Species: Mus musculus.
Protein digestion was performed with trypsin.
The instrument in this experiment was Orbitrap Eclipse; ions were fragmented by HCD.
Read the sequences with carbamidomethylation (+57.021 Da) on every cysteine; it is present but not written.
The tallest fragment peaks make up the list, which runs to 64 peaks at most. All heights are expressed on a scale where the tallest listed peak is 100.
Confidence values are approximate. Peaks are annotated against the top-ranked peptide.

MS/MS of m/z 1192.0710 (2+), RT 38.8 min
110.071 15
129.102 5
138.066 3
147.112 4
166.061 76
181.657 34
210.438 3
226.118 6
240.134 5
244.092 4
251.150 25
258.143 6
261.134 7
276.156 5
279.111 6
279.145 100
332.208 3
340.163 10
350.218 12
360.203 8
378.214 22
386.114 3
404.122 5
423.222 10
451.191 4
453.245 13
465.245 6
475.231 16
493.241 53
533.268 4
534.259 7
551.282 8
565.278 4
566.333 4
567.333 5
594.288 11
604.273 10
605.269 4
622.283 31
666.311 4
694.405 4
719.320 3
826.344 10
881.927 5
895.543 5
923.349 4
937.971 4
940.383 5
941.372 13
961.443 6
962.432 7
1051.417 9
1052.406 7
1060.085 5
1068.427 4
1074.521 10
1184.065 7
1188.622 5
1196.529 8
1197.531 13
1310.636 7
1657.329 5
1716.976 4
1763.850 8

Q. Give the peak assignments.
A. 147.112 = y1 +K; 276.156 = y2 +E; 423.222 = y3 +F; 551.282 = y4 +Q; 666.311 = y5 +D; 826.344 = y6 +C; 940.383 = y7 +N; 1196.529 = y9 +KQ; 166.061 = b1 +[Formyl]-H; 279.145 = b2 +L; 378.214 = b3 +V; 493.241 = b4 +D; 622.283 = b5 +E; 961.443 = b8 +PQN; 1074.521 = b9 +L; 129.102 = y1-18; 258.143 = y2-18; 533.268 = y4-18; 534.259 = y4-17; 923.349 = y7-17; 1051.417 = y8-17; 261.134 = b2-18; 360.203 = b3-18; 475.231 = b4-18; 604.273 = b5-18; 138.066 = a1; 251.150 = a2; 350.218 = a3; 465.245 = a4; 594.288 = a5; 226.118 = int(PQ); 244.092 = int(DQ); 340.163 = int(PQN); 404.122 = int(CDQ); 453.245 = int(PQNL); 566.333 = int(PQNLI); 110.071 = imm. H

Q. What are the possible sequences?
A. [Formyl]-HLVDEPQNLIKQNCDQFEK
Confidence in the match: 90%

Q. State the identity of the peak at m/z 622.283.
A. Peak m/z 622.283 -> b5: the first 5 residues (HLVDE), charge 1+.